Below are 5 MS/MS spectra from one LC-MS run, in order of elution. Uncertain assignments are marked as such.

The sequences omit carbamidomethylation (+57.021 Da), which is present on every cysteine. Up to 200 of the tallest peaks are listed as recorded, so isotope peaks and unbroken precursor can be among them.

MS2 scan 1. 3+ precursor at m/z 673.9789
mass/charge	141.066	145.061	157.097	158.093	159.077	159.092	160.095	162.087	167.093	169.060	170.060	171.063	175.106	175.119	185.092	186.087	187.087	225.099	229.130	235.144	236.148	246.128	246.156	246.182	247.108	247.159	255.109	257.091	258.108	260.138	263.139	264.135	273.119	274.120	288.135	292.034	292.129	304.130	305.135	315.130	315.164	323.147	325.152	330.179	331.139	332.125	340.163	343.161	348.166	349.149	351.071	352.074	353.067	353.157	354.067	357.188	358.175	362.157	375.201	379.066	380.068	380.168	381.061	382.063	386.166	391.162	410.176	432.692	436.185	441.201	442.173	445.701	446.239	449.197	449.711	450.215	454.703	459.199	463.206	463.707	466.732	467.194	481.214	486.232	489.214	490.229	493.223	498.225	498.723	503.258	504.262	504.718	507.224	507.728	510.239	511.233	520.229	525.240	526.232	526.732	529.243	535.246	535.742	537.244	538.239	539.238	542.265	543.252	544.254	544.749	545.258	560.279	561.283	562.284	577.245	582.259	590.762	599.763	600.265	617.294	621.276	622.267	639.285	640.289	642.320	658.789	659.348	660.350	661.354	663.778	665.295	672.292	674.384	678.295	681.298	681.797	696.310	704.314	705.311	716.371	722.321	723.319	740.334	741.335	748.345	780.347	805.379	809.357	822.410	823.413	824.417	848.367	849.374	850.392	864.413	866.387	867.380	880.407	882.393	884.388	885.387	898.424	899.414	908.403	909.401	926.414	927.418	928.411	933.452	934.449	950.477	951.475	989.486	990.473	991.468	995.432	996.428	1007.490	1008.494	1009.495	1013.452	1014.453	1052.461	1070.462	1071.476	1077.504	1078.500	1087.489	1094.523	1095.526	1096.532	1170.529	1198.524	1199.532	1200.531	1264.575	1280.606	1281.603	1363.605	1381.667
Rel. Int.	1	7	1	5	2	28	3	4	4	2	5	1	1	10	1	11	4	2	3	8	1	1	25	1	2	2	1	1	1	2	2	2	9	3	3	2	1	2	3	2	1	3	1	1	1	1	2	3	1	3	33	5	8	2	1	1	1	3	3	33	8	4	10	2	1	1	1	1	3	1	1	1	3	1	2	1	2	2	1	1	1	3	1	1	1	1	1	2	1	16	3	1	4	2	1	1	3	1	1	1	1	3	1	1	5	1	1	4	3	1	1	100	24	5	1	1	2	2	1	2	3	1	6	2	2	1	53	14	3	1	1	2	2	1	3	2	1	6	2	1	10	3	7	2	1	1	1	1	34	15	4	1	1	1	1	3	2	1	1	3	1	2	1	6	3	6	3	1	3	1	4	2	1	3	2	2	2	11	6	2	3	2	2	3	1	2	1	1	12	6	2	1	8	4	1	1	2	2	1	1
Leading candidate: none found

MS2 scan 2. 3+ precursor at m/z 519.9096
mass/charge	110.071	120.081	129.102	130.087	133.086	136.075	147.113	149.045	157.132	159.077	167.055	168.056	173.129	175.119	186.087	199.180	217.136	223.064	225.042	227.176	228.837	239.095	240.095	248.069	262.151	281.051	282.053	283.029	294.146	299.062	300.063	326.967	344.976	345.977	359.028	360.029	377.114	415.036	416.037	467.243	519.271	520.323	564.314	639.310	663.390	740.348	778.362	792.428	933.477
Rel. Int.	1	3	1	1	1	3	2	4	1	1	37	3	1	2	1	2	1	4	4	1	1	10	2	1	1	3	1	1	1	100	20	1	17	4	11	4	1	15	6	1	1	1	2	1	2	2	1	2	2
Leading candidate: unassigned

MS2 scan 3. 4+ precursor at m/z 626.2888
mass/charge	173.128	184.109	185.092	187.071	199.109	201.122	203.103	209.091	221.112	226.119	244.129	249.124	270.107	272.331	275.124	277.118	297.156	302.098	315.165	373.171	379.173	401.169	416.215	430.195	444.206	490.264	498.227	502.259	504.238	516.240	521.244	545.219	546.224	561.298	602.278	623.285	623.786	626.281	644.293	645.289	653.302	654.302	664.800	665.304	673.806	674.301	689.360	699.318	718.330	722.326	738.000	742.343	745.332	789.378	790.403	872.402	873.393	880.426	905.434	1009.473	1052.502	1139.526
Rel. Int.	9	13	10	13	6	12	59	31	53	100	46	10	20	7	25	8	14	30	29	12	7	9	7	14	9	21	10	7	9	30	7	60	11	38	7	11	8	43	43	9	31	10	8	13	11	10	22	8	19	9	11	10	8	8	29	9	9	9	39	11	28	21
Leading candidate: unknown
Several fragments fit a peptide of similar m/z: LSFDTQASIDR, 2+, precursor 626.81. Ions: b2 at 201.122; y4 at 490.264; y5 at 561.298; y6 at 689.360; y7 at 790.403; y8 at 905.434; y9 at 1052.502; y10 at 1139.526

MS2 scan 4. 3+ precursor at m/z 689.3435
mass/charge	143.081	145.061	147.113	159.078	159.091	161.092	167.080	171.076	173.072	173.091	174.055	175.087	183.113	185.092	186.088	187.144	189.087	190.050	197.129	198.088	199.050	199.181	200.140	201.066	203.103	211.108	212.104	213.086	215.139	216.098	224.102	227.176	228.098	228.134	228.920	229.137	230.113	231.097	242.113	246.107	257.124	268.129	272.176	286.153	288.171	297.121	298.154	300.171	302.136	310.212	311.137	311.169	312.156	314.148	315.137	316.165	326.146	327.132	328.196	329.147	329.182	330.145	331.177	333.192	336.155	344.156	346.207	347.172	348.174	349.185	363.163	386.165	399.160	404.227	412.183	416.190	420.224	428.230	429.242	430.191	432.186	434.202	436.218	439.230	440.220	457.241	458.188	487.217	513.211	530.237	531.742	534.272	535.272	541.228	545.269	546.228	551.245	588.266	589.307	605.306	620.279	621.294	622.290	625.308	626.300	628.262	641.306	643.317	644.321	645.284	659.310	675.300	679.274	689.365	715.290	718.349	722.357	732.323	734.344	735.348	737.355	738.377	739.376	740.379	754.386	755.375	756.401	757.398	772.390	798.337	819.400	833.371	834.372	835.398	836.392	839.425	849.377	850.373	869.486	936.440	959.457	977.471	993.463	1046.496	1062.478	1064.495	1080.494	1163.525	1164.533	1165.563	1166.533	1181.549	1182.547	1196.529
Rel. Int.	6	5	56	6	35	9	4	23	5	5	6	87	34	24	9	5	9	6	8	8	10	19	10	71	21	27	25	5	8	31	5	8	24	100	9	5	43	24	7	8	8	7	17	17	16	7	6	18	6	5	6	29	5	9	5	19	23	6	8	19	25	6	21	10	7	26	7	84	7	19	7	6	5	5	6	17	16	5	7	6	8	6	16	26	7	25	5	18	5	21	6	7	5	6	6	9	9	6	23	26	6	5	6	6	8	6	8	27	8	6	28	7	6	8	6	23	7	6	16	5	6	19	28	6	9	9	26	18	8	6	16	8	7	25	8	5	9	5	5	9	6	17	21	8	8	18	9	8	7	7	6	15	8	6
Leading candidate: no confident match

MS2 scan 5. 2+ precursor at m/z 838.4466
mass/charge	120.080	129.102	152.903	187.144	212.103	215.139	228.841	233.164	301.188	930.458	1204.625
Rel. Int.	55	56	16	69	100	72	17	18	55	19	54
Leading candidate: KGKSASFLTVSTMYR
Assignment confidence: weak
Matched peaks: imm(F) at 120.080; y10 at 1204.625

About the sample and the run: Sample: Caenorhabditis elegans. Young adult worms sonicated in PTS buffer; biotinylated proteins enriched on streptavidin agarose; reduced, alkylated, trypsin digested, detergent removed, C18 desalted. Sample details: material: whole animals, neuronal proteins labelled by TurboID; genotype: pkc-1(nj3) loss of function; pan-neuronal TurboID; time: young adult; extract: streptavidin-enriched proteins, total peptides. Protease used: trypsin. Setup: Q Exactive HF, HCD.